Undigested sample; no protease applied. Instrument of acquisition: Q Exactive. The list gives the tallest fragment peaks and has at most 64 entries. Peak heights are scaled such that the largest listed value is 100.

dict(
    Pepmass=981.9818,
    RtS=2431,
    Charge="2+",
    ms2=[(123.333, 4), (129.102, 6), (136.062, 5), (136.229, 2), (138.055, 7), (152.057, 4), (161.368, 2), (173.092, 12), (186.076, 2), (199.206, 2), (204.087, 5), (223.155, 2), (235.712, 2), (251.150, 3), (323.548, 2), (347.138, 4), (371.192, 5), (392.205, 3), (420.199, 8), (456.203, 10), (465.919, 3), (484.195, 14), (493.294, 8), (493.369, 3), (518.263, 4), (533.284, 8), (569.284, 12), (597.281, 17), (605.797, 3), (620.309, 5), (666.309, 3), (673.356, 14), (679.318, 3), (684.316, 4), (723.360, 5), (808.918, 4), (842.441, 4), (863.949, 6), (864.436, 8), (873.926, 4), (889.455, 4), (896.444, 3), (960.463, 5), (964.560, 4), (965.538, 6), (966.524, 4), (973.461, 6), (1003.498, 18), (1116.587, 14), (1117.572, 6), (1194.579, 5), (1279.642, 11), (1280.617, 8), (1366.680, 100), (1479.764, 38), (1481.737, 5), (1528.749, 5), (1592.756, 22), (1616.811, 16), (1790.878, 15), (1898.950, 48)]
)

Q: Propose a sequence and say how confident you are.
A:
1. AM[+15.9949]QHISYLNSRQFPTPG (very high, 99%)

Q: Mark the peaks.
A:
* 173.09 = y_2
* 223.16 = HI-CO internal
* 251.15 = HI internal
* 347.14 = b_3
* 371.19 = y_4
* 420.20 = b_4-CH4SO
* 456.20 = a_4
* 484.20 = b_4
* 518.26 = y_5
* 533.28 = b_5-CH4SO
* 569.28 = a_5
* 597.28 = b_5
* 666.31 = b_6-H2O
* 684.32 = b_6
* 723.36 = b_12 2+
* 808.92 = y_14 2+
* 863.95 = y_15-H2O 2+
* 864.44 = y_15-NH3 2+
* 889.46 = y_8
* 960.46 = b_8
* 973.46 = prec-NH3 2+
* 1003.50 = y_9
* 1116.59 = y_10
* 1279.64 = y_11
* 1366.68 = y_12
* 1479.76 = y_13
* 1592.76 = b_13
* 1616.81 = y_14
* 1790.88 = b_15

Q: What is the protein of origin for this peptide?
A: Calsyntenin-1 (CLSTN1, O94985), residues 601 to 617.

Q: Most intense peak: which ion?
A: The signal at m/z 1366.680 is annotated y_12: the last 12 residues (SYLNSRQFPTPG), charge 1+.

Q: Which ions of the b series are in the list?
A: b3, b4, b5, b6, b8, b12, b13 and b15.